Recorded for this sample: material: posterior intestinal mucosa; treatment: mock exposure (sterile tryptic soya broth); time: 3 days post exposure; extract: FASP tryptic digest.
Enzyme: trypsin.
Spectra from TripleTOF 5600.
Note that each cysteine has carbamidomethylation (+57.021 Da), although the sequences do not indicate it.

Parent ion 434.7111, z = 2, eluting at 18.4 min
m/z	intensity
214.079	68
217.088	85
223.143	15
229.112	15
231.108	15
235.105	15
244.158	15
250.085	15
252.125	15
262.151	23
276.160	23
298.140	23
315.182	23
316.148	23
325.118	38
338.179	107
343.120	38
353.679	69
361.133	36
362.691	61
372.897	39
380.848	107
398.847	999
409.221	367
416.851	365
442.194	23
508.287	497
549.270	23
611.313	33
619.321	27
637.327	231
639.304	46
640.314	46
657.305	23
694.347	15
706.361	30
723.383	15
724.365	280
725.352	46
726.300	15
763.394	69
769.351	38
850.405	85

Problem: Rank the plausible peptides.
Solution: GSSEVAYR - 99%

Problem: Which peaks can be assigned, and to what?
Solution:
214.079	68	b3-H2O
217.088	85	unknown
223.143	15	unknown
229.112	15	unknown
231.108	15	unknown
235.105	15	unknown
244.158	15	unknown
250.085	15	unknown
252.125	15	unknown
262.151	23	unknown
276.160	23	unknown
298.140	23	internal-SEV-H2O
315.182	23	unknown
316.148	23	internal-SEV
325.118	38	unknown
338.179	107	y2
343.120	38	b4-H2O
353.679	69	y6-H2O++
361.133	36	b4
362.691	61	y6++
372.897	39	unknown
380.848	107	unknown
398.847	999	unknown
409.221	367	y3
416.851	365	unknown
442.194	23	b5-H2O
508.287	497	y4
549.270	23	unknown
611.313	33	unknown
619.321	27	y5-H2O
637.327	231	y5
639.304	46	unknown
640.314	46	unknown
657.305	23	unknown
694.347	15	unknown
706.361	30	y6-H2O
723.383	15	unknown
724.365	280	y6
725.352	46	unknown
726.300	15	unknown
763.394	69	unknown
769.351	38	unknown
850.405	85	unknown

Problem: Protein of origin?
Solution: Heparan sulfate proteoglycan 2 (A0A8C7M551), residues 859 to 866.